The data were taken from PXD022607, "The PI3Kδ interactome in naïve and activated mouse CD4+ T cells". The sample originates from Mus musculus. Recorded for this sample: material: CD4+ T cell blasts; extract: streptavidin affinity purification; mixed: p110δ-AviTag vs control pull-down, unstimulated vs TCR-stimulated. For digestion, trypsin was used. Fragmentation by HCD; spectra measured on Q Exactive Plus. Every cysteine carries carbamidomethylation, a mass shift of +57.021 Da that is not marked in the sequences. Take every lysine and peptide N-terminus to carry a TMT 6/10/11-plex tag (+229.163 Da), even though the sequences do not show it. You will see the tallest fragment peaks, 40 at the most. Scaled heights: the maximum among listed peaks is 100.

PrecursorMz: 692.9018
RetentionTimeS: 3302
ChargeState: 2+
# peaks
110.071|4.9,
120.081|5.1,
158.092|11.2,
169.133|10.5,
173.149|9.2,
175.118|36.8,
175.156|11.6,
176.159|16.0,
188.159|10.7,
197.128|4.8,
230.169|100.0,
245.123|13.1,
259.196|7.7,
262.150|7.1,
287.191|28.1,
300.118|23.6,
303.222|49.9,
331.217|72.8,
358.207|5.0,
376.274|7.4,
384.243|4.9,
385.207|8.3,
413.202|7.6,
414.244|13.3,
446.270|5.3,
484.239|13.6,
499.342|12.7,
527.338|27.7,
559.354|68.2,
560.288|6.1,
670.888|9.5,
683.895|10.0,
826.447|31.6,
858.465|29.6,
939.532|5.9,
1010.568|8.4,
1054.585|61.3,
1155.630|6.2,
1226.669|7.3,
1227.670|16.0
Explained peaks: 230.169 tag ion | 331.217 b(1) | 559.354 y(5) | 1054.585 y(10) | 303.222 a(1) | 175.118 y(1) | 826.447 b(6) | 858.465 y(8) | 527.338 b(3) | 300.118 internal PSD | 484.239 internal PSDIA | 245.123 y(2)-NH3 | 499.342 a(3) | 158.092 y(1)-NH3 | 169.133 internal PV-CO | 683.895 prec-H2O++ | 1010.568 b(8) | 413.202 internal PSDI | 262.150 y(2) | 939.532 b(7) | 446.270 y(4) | 358.207 y(3)-NH3 | 197.128 internal PV
Peptide: TPVPSDIAISR
Est. probability: 99%
Elemental formula: C58[13C]4H106N15[15N]O19; Calculated monoisotopic mass: 1383.7925 Da; Precursor error: -2.5 ppm; Cleavages seen: 7 of 10; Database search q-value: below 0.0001; Protein match: C-1-tetrahydrofolate synthase, cytoplasmic (Mthfd1, Q922D8); Residues: 314-324; Species: Mus musculus